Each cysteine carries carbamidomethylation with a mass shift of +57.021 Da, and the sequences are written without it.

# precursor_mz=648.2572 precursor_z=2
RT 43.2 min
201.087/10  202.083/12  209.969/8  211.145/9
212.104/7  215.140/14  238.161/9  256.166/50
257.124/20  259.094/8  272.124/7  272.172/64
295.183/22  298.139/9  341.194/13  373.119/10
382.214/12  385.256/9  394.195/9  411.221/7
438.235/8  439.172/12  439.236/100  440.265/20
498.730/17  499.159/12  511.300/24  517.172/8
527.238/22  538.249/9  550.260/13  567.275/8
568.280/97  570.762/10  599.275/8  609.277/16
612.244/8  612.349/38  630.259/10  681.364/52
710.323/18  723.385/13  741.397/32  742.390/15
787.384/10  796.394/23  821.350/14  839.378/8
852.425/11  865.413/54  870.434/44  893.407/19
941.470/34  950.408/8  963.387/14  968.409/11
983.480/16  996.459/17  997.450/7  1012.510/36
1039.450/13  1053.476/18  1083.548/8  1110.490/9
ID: GSGMS[Phospho]DLEGSGGR[Label:13C(6)]
Posterior probability: 0.99
Modified residues: phosphorylation on S5 and a heavy SILAC label on R13
Share of listed intensity explained: 40%
Protein: Proline-rich protein 5 (PRR5, P85299)
Species: Homo sapiens
Precursor neutral mass: 1294.500 Da
Order not fixed by the main ion series: G1-G3, G12-R13
Peak labels:
- y5, 439.24
- y6, 568.28
- y9-H3PO4, 865.41
- y7, 681.36
- y8, 796.39
- y3, 295.18
- y11-H3PO4(2+), 527.24
- y11-H3PO4, 1053.48
- y10-H3PO4, 996.46
- y10-H3PO4(2+), 498.73
- y9, 963.39
- y4, 382.21
- b3, 202.08
- b7-H3PO4, 630.26
- y12-H3PO4(2+), 570.76
- y2, 238.16
- b6-H3PO4, 517.17

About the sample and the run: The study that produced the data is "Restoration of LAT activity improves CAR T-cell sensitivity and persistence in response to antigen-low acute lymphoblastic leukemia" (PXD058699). Taxon: Homo sapiens. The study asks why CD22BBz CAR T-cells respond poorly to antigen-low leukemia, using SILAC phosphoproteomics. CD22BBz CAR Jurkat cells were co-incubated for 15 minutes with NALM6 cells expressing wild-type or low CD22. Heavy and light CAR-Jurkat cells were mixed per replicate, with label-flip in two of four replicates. Sample conditions: strain: Jurkat (CD22BBz CAR clone) co-incubated with NALM6; material: cells; time: 15 min co-incubation; extract: phosphopeptides (TiO2 and Fe-NTA enrichment); fraction: high pH fraction 6. Digestion: trypsin. Mass spectrometer: Q Exactive HF-X. Fragmentation method: HCD.